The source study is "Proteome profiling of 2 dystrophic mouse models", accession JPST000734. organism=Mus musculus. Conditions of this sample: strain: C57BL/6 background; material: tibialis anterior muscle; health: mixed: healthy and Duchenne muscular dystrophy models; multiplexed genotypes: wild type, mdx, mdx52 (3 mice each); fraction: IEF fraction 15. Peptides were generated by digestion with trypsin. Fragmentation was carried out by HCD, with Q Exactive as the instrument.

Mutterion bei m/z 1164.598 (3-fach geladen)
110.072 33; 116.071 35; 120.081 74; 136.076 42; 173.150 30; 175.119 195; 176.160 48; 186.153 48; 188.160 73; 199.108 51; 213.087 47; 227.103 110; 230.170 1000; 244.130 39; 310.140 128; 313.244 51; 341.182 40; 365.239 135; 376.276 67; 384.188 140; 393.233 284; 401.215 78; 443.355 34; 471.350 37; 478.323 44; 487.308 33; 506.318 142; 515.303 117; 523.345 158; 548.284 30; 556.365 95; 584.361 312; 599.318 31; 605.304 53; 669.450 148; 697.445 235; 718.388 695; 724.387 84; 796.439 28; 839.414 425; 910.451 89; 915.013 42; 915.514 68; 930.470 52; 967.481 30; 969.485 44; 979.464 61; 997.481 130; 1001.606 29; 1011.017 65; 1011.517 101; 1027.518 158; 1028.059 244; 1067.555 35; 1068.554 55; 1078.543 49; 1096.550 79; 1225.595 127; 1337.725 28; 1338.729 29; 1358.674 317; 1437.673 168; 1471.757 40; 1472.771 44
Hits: {"[+229.1629]-YLW[+31.9898]DASVEPDPEK[+229.1629]IPSFPPDLGFPER": "90%"}
PTMs: a TMT 6/10/11-plex tag on the N-terminus, dioxidation on W3 and a TMT 6/10/11-plex tag on K13 | Elemental formula: C157[13C]8H241N33[15N]2O48 | Theoretical neutral mass: 3490.7702 Da | Matched intensity: 85% | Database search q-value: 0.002 | Neutral mass: 3490.772 Da
Annotation: y1 = 175.119; y3 = 401.215; y4 = 548.284; y5 = 605.304; y6 = 718.388; y8 = 930.470; y9 = 1027.518; y12 = 1358.674; y13 = 1471.757; y14(2+) = 915.013; y16(2+) = 1028.059; b1 = 393.233; b2 = 506.318; b3 = 724.387; b4 = 839.414; b5 = 910.451; b6 = 997.481; b7 = 1096.550; b8 = 1225.595; b10 = 1437.673; b13(2+) = 1011.017; b14(2+) = 1067.555; y3-17 = 384.188; b6-18 = 979.464; b7-18 = 1078.543; a1 = 365.239; a2 = 478.323; a6 = 969.485; a7 = 1068.554; internal-EP-28 = 199.108; internal-PD = 213.087; internal-EP = 227.103; internal-PDP = 310.140; internal-K[+229.1629]I-28 = 443.355; internal-K[+229.1629]I = 471.350; internal-EK[+229.1629] = 487.308; internal-PEK[+229.1629] = 584.361; internal-PEK[+229.1629]I = 697.445; internal-PDPEK[+229.1629] = 796.439; immonium F = 120.081; immonium Y = 136.076; tag ion = 230.170; y14(2+) 13C = 915.514; b13(2+) 13C = 1011.517; y13 13C = 1472.771